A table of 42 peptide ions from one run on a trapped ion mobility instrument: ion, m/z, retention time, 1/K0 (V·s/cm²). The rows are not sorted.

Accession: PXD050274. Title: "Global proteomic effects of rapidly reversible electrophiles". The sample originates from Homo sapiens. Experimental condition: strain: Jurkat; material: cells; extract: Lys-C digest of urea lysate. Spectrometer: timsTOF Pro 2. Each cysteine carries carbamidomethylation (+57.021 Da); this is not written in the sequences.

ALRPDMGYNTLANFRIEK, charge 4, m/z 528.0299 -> 1/K0 0.861, RT 34.3 min
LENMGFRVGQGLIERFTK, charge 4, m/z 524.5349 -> 1/K0 0.823, RT 38.9 min
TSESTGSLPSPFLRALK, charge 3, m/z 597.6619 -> 1/K0 0.782, RT 35.5 min
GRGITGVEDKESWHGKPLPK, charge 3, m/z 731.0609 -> 1/K0 0.962, RT 20.7 min
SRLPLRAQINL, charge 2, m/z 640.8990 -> 1/K0 0.978, RT 30.6 min
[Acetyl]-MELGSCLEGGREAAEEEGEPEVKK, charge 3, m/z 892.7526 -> 1/K0 1.088, RT 31.8 min
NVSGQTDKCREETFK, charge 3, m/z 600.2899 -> 1/K0 0.806, RT 15.2 min
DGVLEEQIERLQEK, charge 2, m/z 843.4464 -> 1/K0 1.091, RT 35.4 min
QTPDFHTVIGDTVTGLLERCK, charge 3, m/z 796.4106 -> 1/K0 1.011, RT 43.9 min
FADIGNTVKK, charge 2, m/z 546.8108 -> 1/K0 0.916, RT 20.6 min
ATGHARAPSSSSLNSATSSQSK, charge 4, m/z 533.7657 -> 1/K0 0.829, RT 14.4 min
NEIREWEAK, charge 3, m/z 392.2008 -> 1/K0 0.711, RT 20.7 min
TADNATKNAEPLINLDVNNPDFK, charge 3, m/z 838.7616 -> 1/K0 1.018, RT 35.2 min
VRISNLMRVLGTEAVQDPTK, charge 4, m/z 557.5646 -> 1/K0 0.840, RT 35.8 min
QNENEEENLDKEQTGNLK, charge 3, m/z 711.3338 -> 1/K0 0.939, RT 19.7 min
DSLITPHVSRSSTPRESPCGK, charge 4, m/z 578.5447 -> 1/K0 0.836, RT 20.6 min
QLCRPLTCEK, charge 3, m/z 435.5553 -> 1/K0 0.770, RT 18.1 min
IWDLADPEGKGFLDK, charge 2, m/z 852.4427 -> 1/K0 1.103, RT 37.9 min
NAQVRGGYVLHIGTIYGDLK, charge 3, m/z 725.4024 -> 1/K0 0.991, RT 34.1 min
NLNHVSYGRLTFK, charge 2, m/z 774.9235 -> 1/K0 1.026, RT 25.7 min
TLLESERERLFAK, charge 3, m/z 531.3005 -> 1/K0 0.804, RT 28.9 min
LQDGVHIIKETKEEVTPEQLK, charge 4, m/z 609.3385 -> 1/K0 0.927, RT 27.2 min
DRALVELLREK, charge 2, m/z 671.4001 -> 1/K0 0.999, RT 29.4 min
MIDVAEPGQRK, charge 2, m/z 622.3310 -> 1/K0 0.924, RT 20.8 min
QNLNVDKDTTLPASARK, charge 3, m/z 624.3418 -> 1/K0 0.926, RT 20.6 min
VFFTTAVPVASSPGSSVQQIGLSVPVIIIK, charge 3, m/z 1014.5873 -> 1/K0 1.191, RT 51.5 min
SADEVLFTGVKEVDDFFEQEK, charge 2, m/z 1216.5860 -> 1/K0 1.267, RT 49.2 min
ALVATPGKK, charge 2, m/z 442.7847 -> 1/K0 0.794, RT 15.8 min
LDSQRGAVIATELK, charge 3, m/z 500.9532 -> 1/K0 0.818, RT 25.4 min
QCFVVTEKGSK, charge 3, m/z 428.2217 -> 1/K0 0.762, RT 19.1 min
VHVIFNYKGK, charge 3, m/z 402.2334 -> 1/K0 0.732, RT 22.5 min
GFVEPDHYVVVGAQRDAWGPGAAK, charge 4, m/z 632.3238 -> 1/K0 0.868, RT 32.0 min
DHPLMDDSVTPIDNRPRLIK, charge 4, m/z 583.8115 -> 1/K0 0.854, RT 28.5 min
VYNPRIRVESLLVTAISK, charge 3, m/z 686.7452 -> 1/K0 0.909, RT 37.5 min
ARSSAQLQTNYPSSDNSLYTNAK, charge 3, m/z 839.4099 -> 1/K0 0.970, RT 24.4 min
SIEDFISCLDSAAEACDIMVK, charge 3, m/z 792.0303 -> 1/K0 1.005, RT 51.9 min
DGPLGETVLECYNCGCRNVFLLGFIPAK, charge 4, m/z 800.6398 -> 1/K0 0.965, RT 49.5 min
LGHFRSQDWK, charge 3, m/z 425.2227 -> 1/K0 0.740, RT 19.9 min
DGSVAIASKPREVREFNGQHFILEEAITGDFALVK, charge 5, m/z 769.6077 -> 1/K0 1.036, RT 42.5 min
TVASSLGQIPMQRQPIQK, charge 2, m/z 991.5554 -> 1/K0 1.214, RT 28.7 min
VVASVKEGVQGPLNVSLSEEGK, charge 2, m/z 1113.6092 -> 1/K0 1.260, RT 30.5 min
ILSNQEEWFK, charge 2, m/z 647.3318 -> 1/K0 0.927, RT 33.0 min